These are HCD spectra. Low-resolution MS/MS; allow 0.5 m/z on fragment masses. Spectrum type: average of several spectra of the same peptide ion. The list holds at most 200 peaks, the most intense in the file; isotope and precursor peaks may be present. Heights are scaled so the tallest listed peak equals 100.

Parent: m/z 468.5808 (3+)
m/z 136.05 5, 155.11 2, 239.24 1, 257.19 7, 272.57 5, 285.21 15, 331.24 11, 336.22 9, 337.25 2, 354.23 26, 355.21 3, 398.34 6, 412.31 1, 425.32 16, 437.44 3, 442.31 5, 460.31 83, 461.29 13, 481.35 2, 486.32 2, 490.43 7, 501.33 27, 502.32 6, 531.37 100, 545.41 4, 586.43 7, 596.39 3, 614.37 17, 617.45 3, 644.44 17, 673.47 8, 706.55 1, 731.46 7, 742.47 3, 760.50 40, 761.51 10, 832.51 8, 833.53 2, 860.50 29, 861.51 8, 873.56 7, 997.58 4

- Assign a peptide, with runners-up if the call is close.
  RSSEALSEHFIK - 0.99

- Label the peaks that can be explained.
  331.24	b3
437.44	y7 2+
442.31	b4-H2O
460.31	b4
461.29	b4 iso1
490.43	b9-H2O 2+
531.37	b5
644.44	b6
673.47	y5
731.46	b7
742.47	y6-H2O
760.50	y6
761.51	y6 iso1
860.50	b8
861.51	b8 iso1
873.56	y7
997.58	b9